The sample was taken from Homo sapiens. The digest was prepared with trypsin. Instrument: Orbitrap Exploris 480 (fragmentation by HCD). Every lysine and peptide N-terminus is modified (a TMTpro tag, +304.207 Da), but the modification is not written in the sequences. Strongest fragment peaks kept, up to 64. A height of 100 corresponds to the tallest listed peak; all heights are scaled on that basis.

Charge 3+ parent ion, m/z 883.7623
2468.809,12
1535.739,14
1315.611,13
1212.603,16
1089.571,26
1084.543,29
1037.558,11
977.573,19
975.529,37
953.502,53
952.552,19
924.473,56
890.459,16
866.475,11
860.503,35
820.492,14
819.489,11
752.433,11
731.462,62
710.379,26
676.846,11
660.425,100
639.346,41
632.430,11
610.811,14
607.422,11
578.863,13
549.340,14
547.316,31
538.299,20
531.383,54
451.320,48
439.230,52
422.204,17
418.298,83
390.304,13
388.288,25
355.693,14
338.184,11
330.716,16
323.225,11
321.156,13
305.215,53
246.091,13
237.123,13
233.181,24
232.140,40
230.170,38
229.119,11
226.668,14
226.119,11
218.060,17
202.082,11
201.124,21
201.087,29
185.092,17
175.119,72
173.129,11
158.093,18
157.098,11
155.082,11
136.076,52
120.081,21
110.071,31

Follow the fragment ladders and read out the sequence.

A neutral mass of 2648.265 Da follows from the precursor at m/z 883.7623 with charge 3+.

For the y series, read from the C-terminus and start from water plus a proton (19.018):
y1 175.119: +156.101 = R
y2 338.184: +163.065 = Y
y3 439.230: +101.046 = T
y4 538.299: +99.069 = V
y5 639.346: +101.047 = T
y6 752.433: +113.087 = L/I
y7 866.475: +114.042 = N
y8 953.502: +87.027 = S
y9 1084.543: +131.041 = M
y10 1212.603: +128.060 = Q
y11 1315.611: +103.008 = C
MH+ minus the last y ion: 1333.66 = a stretch of undetermined residues

b ladder (N-terminus first), start = proton (1.007):
b1 418.298: +417.291 = L/I with the terminal +304.21
b2 531.383: +113.085 = L/I
b3 660.425: +129.042 = E
b4 731.462: +71.037 = A
b5 860.503: +129.041 = E
b6 975.529: +115.026 = D
b7 1089.571: +114.042 = N

The complement of y 1315.611 lies 245.10 from b 1089.571: maybe M + N; order not shown

The steps fix LLEAEDN<245.10>CQMSNLTVTYR, where a mass stands for residues that they leave open. Mass does not tell L from I, so L stands for either.

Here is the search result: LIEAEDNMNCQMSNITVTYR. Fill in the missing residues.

245.10 Da is MN, whose residues add up to 245.083.
Whole peptide: calculated 2648.257 Da, measured 2648.265.

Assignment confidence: confident
What each peak is: imm(Y) at 136.076; y1-NH3 at 158.093; internal TV-CO at 173.129; y1 at 175.119; internal EA at 201.087; internal TV at 201.124; internal SN at 202.082; internal NC at 218.060; internal NM at 246.091; whole tag at 305.215; y2-NH3 at 321.156; y2 at 338.184; a1 at 390.304; b1 at 418.298; y3-NH3 at 422.204; y3 at 439.230; b2 at 531.383; y4 at 538.299; a3 at 632.430; y5 at 639.346; b3 at 660.425; b4 at 731.462; y6 at 752.433; b5 at 860.503; y7 at 866.475; y8 at 953.502; b6 at 975.529; y9 at 1084.543; b7 at 1089.571; y10 at 1212.603; y11 at 1315.611